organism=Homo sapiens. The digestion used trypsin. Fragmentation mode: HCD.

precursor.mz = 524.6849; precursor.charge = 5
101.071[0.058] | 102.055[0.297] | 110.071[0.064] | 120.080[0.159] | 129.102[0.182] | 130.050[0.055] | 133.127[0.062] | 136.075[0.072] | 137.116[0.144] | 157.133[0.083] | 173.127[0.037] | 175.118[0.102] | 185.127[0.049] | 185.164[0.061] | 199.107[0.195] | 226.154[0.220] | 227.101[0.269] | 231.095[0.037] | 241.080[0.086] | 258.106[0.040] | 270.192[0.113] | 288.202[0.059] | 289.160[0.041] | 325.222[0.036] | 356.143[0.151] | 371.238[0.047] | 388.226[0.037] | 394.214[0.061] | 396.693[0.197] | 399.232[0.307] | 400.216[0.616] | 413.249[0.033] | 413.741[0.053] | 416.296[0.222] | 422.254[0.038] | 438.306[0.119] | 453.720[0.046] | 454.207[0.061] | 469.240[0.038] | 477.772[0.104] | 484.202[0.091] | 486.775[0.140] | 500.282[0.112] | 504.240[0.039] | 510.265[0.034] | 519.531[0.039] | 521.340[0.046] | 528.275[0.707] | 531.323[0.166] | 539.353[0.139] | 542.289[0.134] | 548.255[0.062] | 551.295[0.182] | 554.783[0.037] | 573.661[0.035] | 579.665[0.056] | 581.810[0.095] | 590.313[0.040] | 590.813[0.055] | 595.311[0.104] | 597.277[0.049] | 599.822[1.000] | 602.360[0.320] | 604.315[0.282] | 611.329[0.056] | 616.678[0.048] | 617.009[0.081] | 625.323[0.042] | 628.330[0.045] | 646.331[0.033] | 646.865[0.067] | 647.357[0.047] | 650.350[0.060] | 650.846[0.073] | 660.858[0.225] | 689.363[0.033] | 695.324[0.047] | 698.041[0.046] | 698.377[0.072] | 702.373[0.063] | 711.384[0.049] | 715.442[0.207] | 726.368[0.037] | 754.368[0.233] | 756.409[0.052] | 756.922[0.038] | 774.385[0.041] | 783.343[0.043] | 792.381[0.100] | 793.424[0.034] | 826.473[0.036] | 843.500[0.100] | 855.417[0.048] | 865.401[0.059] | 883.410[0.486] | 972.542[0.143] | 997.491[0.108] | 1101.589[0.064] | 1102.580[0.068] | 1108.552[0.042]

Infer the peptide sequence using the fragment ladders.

For precursor m/z 524.6849 and charge 5+: neutral mass 2618.388 Da.

y series | from C-terminus | start H2O + H+ (19.018):
y1 175.118: +156.100 = R
y2 288.202: +113.084 = L/I
y3 416.296: +128.094 = K
y4 531.323: +115.027 = D
y5 602.360: +71.037 = A
y6 715.442: +113.082 = L/I
y7 843.500: +128.058 = Q
y8 972.542: +129.042 = E
y9 1101.589: +129.047 = E
Taking the last y ion from MH+ leaves 1517.81 = an open gap

The b ladder begins at 1.007 (a proton) and is read from the N-terminus:
b2 270.192: +269.185 = a mass that would fit L/I + R
b3 399.232: +129.040 = E
b4 528.275: +129.043 = E
b5 625.323: +97.048 = P
b6 754.368: +129.045 = E
b7 883.410: +129.042 = E
b9 1108.552: +225.142 = a mass that would fit K + P

Given the precursor mass, the b ion at 1108.552 and the y ion at 1101.589 break bonds that are 410.26 apart: an open gap

From these steps alone: <gap 269.185>EEPEE<gap 225.142><gap 410.26>EEQLADKLR. Each L may be isoleucine.

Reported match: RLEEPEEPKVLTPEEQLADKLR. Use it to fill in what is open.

The gap of 269.185 is RL, calculated 269.185.
The gap of 225.142 is PK, calculated 225.148.
The gap of 410.26 is VLTP, calculated 410.253.
The peptide's calculated mass is 2618.392 Da.

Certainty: very high
Marked peaks: y1 (175.118); y2 (288.202); y3 (416.296); y4 (531.323); y5 (602.360); y6 (715.442); y7 (843.500); y7++ (422.254); y8 (972.542); y8++ (486.775); y9 (1101.589); y9++ (551.295); y10++ (599.822); y10+++ (400.216); y11++ (650.350); y15+++ (579.665); y18+++ (698.041); b2 (270.192); b3 (399.232); b4 (528.275); b5 (625.323); b6 (754.368); b7 (883.410); b9 (1108.552); b9++ (554.783); b10++ (604.315); b11++ (660.858); b12++ (711.384); y7-NH3 (826.473); y7-H2O++ (413.249); y7-NH3++ (413.741); y8-H2O++ (477.772); y9-H2O++ (542.289); y10-H2O++ (590.813); y12-NH3++ (698.377); y19-NH3++ (1102.580); b4-H2O (510.265); b7-H2O (865.401); b10-H2O++ (595.311); b12-H2O++ (702.373); a3 (371.238); a4 (500.282); a7 (855.417); int(LA-CO) (157.133); int(LA) (185.127); int(TP) (199.107); int(PK) (226.154); int(EP) (227.101); int(EQ) (258.106); int(PKV) (325.222); int(EEP) (356.143); int(PKVL) (438.306); int(PEEQ) (484.202); int(PKVLT) (539.353); imm(Q) (101.071); imm(E) (102.055); y11++ 13C (650.846)